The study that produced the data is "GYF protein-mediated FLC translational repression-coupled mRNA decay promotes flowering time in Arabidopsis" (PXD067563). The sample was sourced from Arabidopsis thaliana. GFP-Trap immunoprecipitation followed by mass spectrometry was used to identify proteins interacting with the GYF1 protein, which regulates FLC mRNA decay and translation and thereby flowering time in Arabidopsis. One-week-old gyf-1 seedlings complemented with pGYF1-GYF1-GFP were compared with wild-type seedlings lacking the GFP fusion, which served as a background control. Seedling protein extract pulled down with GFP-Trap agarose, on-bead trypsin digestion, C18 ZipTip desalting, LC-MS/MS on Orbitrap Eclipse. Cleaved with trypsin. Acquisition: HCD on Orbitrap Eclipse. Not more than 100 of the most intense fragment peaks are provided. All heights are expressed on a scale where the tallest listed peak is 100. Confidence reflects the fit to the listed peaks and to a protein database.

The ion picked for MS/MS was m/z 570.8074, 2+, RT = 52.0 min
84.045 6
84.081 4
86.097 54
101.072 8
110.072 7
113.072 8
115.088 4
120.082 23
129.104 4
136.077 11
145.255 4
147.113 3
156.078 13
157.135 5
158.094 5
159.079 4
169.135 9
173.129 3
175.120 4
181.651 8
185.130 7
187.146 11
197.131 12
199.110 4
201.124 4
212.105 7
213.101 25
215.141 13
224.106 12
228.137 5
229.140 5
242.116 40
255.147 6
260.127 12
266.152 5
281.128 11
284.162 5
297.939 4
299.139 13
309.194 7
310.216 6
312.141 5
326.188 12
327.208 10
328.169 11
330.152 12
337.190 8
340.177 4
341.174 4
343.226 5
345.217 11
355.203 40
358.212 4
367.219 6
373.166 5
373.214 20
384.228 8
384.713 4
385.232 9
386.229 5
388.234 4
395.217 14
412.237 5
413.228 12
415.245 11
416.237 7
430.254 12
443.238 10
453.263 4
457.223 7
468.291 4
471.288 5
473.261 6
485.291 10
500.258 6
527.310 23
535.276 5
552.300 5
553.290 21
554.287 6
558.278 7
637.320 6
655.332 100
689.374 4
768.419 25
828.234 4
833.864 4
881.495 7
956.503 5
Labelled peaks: y1 (156.078), y2 (213.101), y3 (326.188), y5 (558.278), y6 (655.332), y6²⁺ (328.169), y7 (768.419), y7²⁺ (384.713), b2 (159.079), b3 (260.127), b4 (373.214), y6-H2O (637.320), b3-H2O (242.116), b4-H2O (355.203), b5-H2O (468.291), a4 (345.217), int TI-CO (187.146), int TI-H2O (197.131), int PT (199.110), int TI (215.141), int PTM-H2O (312.141), int PTM (330.152), int IPTM (443.238), int PTMIG (500.258), L/I immonium (86.097), H immonium (110.072)
Possible identities:
  ASTIIPTMIGH (99%)
Formula: C50H85N13O15S | Theoretical neutral mass: 1139.6009 Da | Precursor mass error: -0.6 ppm | Matched intensity: 51% | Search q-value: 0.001 | Protein's organism: Arabidopsis thaliana | Measured neutral mass: 1139.600 Da | Specificity: one end was not made by the enzyme | Order not shown by the fragments: A1-S2, T7-M8